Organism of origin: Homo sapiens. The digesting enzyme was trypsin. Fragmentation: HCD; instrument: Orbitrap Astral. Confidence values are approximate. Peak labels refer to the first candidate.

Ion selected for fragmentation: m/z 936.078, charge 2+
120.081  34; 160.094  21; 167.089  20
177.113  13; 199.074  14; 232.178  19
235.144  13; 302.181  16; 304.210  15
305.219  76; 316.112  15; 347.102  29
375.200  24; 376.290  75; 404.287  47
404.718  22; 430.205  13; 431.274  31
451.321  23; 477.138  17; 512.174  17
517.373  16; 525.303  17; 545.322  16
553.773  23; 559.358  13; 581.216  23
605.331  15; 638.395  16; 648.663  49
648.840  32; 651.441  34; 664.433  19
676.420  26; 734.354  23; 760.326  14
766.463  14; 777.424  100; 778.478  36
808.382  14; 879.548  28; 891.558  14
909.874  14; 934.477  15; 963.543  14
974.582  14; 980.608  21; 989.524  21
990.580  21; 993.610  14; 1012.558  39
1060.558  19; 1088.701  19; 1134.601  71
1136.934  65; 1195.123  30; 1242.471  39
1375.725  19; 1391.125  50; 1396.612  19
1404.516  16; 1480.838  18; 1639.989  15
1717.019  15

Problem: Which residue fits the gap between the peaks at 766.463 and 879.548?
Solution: The observed gap, 113.085, agrees with the residue mass of leucine or isoleucine (L/I), 113.084.

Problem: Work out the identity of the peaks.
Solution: y1 at 451.321 | y3 at 651.441 | y4 at 766.463 | y5 at 879.548 | y6 at 980.608 | b1 at 404.287 | b2 at 517.373 | b3 at 664.433 | b4 at 778.478 | b5 at 891.558 | y5-H2O++ at 431.274 | b6-H2O at 974.582 | a1 at 376.290 | imm F at 120.081

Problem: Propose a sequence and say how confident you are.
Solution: [TMTpro]-VLFNITLDSIK[TMTpro]
How sure: 99%
Other candidates: nothing close